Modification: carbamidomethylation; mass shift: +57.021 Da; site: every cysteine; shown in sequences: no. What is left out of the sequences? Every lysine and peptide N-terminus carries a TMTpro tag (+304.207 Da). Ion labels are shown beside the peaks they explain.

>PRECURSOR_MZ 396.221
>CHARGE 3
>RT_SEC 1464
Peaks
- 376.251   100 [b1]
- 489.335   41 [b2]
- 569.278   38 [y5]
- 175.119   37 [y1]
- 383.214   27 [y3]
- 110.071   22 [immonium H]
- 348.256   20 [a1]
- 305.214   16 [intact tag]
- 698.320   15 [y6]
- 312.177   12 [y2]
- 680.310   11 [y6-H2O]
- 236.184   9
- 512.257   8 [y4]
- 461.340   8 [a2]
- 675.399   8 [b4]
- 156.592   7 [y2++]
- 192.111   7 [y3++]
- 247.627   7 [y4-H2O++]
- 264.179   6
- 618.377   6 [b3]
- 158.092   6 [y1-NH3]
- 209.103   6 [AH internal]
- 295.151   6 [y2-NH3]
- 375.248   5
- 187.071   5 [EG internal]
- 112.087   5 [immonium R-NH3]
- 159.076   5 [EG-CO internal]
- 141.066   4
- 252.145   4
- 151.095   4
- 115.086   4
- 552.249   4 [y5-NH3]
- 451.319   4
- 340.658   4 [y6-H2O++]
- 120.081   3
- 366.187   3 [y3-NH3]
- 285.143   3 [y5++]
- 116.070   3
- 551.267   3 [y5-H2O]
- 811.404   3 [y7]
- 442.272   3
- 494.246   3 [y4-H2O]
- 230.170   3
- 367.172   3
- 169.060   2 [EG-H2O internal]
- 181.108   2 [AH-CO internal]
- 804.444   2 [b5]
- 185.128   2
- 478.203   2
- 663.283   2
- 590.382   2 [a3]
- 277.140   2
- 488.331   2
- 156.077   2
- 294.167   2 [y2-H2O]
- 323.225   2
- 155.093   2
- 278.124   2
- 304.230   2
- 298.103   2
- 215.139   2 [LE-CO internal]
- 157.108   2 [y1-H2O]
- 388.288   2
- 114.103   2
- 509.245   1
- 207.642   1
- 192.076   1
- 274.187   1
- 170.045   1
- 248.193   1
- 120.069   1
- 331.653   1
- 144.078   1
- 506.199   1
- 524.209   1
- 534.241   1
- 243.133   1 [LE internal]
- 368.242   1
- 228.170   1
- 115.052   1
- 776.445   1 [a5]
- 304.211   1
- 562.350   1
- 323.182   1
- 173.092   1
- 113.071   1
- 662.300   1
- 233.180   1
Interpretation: ALEGEAHR (0.99)
Theoretical neutral mass: 1185.6427 Da; Residues the ladder does not order: none

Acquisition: In terms of species, the sample is from Homo sapiens. enzyme=trypsin. The peptide ions were fragmented by HCD; the mass spectrometer was Orbitrap Exploris 480.